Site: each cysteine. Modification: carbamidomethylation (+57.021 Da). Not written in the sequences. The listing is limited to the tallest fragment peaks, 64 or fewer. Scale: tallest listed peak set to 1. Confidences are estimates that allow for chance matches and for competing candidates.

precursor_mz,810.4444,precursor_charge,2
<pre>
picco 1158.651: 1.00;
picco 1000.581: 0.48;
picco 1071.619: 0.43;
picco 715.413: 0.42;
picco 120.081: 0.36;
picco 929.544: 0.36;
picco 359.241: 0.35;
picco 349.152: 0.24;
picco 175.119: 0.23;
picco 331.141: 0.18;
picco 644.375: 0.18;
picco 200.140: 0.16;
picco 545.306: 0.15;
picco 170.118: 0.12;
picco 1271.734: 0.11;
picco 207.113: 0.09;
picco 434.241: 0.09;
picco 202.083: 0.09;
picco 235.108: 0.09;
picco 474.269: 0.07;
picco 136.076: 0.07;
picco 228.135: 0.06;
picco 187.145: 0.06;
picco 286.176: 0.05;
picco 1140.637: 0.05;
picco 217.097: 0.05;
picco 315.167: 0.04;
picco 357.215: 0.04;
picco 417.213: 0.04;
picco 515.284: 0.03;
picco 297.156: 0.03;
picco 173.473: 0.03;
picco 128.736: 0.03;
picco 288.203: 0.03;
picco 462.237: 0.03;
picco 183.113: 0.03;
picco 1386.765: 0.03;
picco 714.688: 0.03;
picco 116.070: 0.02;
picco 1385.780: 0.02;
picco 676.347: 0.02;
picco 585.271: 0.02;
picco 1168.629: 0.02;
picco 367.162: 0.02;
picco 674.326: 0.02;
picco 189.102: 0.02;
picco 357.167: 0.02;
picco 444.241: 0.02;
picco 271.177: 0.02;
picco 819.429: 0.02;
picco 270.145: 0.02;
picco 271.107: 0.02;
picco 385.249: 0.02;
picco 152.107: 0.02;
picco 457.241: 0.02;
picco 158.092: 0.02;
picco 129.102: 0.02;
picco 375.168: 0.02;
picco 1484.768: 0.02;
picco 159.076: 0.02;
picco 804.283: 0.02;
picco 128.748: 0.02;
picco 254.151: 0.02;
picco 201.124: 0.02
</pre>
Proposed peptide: FSNISAAK[hydroxyisobutyryl]AVADAIR (very likely)
Mods: hydroxyisobutyrylation on K8 | Calculated monoisotopic mass: 1618.8679 Da | Explained intensity: 88% | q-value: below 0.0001 | Protein: T-complex protein 1 subunit delta (Cct4, P80315) | Protein positions: 35-49
Identified fragments:
<pre>
picco 1158.651: 1.00 <y11>;
picco 1000.581: 0.48 <y9>;
picco 1071.619: 0.43 <y10>;
picco 715.413: 0.42 <y7>;
picco 120.081: 0.36 <imm F>;
picco 929.544: 0.36 <y8>;
picco 359.241: 0.35 <y3>;
picco 349.152: 0.24 <b3>;
picco 175.119: 0.23 <y1>;
picco 331.141: 0.18 <b3-H2O>;
picco 644.375: 0.18 <y6>;
picco 200.140: 0.16 <int NI-CO>;
picco 545.306: 0.15 <y5>;
picco 170.118: 0.12 <?>;
picco 1271.734: 0.11 <y12>;
picco 207.113: 0.09 <a2>;
picco 434.241: 0.09 <a4>;
picco 202.083: 0.09 <int SN>;
picco 235.108: 0.09 <b2>;
picco 474.269: 0.07 <y4>;
picco 136.076: 0.07 <?>;
picco 228.135: 0.06 <int NI>;
picco 187.145: 0.06 <?>;
picco 286.176: 0.05 <int AK[hydroxyisobutyryl]>;
picco 1140.637: 0.05 <y11-H2O>;
picco 217.097: 0.05 <b2-H2O>;
picco 315.167: 0.04 <int SNI>;
picco 357.215: 0.04 <int AAK[hydroxyisobutyryl]>;
picco 417.213: 0.04 <?>;
picco 515.284: 0.03 <?>;
picco 297.156: 0.03 <int SNI-H2O>;
picco 173.473: 0.03 <?>;
picco 128.736: 0.03 <?>;
picco 288.203: 0.03 <y2>;
picco 462.237: 0.03 <b4>;
picco 183.113: 0.03 <int IS-H2O>;
picco 1386.765: 0.03 <?>;
picco 714.688: 0.03 <?>;
picco 116.070: 0.02 <?>;
picco 1385.780: 0.02 <y13>;
picco 676.347: 0.02 <?>;
picco 585.271: 0.02 <?>;
picco 1168.629: 0.02 <?>;
picco 367.162: 0.02 <?>;
picco 674.326: 0.02 <?>;
picco 189.102: 0.02 <?>;
picco 357.167: 0.02 <?>;
picco 444.241: 0.02 <b8-H2O²⁺>;
picco 271.177: 0.02 <y2-NH3>;
picco 819.429: 0.02 <?>;
picco 270.145: 0.02 <?>;
picco 271.107: 0.02 <?>;
picco 385.249: 0.02 <int K[hydroxyisobutyryl]AV>;
picco 152.107: 0.02 <?>;
picco 457.241: 0.02 <y4-NH3>;
picco 158.092: 0.02 <y1-NH3>;
picco 129.102: 0.02 <?>;
picco 375.168: 0.02 <?>;
picco 1484.768: 0.02 <?>;
picco 159.076: 0.02 <int SA>;
picco 804.283: 0.02 <?>;
picco 128.748: 0.02 <?>;
picco 254.151: 0.02 <?>;
picco 201.124: 0.02 <int IS>
</pre>

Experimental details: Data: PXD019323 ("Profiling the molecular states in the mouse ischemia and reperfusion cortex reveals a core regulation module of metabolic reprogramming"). Derived from Mus musculus. Protease used: trypsin. Which instrument and fragmentation? Q Exactive Plus and HCD.